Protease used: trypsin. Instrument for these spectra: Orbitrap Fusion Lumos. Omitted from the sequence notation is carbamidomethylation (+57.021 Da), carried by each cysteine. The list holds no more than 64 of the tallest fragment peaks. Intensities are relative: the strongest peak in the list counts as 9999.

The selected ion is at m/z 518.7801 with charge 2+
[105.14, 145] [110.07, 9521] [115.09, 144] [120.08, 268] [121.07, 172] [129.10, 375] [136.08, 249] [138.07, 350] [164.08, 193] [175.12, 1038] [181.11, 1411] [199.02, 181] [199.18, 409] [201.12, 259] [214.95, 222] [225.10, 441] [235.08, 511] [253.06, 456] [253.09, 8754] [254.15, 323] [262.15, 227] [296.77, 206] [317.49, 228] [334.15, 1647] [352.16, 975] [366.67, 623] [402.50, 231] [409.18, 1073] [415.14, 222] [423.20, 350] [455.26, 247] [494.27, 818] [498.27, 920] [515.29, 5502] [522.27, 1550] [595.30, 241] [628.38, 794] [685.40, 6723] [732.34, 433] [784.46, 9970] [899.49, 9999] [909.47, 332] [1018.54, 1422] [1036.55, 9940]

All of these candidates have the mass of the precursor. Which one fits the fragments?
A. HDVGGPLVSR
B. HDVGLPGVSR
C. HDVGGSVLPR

Final answer: B, HDVGLPGVSR. The b and y ions that match come to 9 for A, 11 for B and 8 for C.

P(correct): 99%
Fragment assignments: 899.49 y9, 784.46 y8, 1036.55 p, 110.07 imm. H, 253.09 b2, 685.40 y7, 515.29 y5, 334.15 b3-H2O, 522.27 b5, 409.18 b4, 175.12 y1, 352.16 b3, 498.27 y5-NH3, 494.27 a5, 628.38 y6, 235.08 b2-H2O, 225.10 a2, 254.15 int. PGV, 262.15 y2